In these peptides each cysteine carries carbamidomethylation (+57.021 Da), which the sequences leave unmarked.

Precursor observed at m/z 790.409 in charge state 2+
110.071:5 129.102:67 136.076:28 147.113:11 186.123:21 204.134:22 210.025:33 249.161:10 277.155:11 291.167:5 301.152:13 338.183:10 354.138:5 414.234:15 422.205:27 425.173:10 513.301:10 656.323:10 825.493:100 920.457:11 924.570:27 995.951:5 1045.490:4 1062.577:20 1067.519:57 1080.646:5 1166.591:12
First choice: GKDLVFQMQTLDGK (confidence 99%)
Intensity explained: 43%; Backbone bonds with an ion: 7 of 13; Protein match: SCP2 domain-containing protein (PP_5312, Q88C71); Location: 30-43; Protein's organism: Pseudomonas putida; Precursor neutral mass: 1578.803 Da
Peak identities: 129.102 y1-18; 147.113 y1; 186.123 b2; 204.134 y2; 301.152 b3; 414.234 b4; 513.301 b5; 920.457 y8; 1067.519 y9; 1166.591 y10

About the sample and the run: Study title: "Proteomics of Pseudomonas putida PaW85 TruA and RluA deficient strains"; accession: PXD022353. Taxonomy: Pseudomonas putida KT2440. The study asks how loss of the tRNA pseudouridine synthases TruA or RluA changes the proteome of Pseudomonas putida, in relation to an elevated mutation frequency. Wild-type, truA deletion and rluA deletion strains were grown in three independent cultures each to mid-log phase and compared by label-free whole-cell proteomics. Recorded for this sample: strain: PaW85 (KT2440 isogenic); material: whole cells; genotype: truA deletion; medium: M9 glucose + casamino acids; time: mid-log phase. Proteins were proteolysed with trypsin. Acquired on LTQ Orbitrap XL.